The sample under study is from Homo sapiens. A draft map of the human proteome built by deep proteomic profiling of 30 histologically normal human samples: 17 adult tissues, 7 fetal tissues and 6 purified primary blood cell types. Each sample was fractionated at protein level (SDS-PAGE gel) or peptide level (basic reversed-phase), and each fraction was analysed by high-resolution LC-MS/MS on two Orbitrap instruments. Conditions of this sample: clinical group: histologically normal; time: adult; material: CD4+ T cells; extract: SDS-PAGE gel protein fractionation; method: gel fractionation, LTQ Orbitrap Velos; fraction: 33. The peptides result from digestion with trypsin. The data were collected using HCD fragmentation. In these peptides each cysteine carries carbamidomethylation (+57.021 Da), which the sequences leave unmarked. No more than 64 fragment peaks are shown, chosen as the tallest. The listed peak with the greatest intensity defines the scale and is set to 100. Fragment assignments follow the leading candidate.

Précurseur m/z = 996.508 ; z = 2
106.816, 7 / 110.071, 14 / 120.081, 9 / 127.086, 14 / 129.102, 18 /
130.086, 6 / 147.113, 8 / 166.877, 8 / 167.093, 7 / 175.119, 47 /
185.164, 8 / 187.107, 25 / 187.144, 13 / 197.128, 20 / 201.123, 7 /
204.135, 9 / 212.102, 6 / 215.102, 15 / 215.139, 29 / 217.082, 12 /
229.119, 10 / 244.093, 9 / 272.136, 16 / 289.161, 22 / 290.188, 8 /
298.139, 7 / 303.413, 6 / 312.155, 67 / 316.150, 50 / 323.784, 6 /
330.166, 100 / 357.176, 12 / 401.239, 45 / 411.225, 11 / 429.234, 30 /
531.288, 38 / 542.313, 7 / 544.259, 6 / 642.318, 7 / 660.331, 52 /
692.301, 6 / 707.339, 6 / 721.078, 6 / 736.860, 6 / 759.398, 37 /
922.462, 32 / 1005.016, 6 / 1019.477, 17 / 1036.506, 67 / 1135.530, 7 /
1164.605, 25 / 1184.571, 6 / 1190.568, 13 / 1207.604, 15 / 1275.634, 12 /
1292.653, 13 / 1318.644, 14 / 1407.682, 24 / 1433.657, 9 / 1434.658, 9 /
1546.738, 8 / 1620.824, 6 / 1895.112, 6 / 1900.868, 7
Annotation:
175.119: y1+
187.107: DV-CO internal
187.144: a2+
197.128: b2-H2O+
201.123: LD-CO internal
215.102: DV internal
215.139: b2+
217.082: TD internal
229.119: LD internal
244.093: DQ internal
272.136: y2-NH3+
289.161: y2+
298.139: TDV-H2O internal
312.155: b3-H2O+
316.150: TDV internal
330.166: b3+
357.176: LDQ internal
401.239: a4+
411.225: b4-H2O+
429.234: b4+
531.288: y4+
542.313: b5+
642.318: y5-H2O+
660.331: y5+
759.398: y6+
922.462: y7+
1019.477: y8-NH3+
1036.506: y8+
1207.604: y9+
1318.644: y10-NH3+
1433.657: y11-NH3+
1434.658: y11-NH3+ isotope
1546.738: y12-NH3+
Likeliest peptide: ITDVLDQK(carb)NYVEELNR - near certain
Elemental formula: C85H138N24O31 | Calculated mass: 1990.9960 Da | Matched intensity: 75% | Cleavages seen: 12 of 15 | Taxon: Homo sapiens | Order not fixed by the main ion series: I1-T2, D6-Q7, E13-L14